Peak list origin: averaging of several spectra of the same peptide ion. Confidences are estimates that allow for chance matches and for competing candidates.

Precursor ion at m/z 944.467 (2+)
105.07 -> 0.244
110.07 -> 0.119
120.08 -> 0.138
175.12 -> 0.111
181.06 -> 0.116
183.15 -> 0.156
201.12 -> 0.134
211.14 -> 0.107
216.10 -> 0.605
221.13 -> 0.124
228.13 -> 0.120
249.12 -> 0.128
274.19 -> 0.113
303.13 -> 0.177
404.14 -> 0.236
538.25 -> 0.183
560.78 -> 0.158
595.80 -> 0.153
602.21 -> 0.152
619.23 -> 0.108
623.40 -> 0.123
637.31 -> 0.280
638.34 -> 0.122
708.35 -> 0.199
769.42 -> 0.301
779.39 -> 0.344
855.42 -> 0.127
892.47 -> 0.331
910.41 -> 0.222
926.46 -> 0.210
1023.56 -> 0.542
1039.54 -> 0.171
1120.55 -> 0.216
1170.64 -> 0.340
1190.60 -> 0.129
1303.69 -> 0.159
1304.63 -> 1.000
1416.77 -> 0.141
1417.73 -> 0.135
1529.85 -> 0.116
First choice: SQSSNDVFPTAMHVAALL - 0.90
Chemical formula: C82H130N22O27S; Bonds covered: 6 of 17; Taxon: Escherichia coli; Residues the ladder does not order: S1-Q2, S4-D6, P9-M12, H13-L18
Identified fragments:
110.07: immonium H
120.08: immonium F
216.10: b2
303.13: b3
404.14: int SSND
538.25: int PTAMH
602.21: b6-NH3
619.23: b6
623.40: y6
637.31: int PTAMHV
1023.56: y10
1170.64: y11

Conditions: Species sampled: Escherichia coli. Spectra were acquired by HCD fragmentation.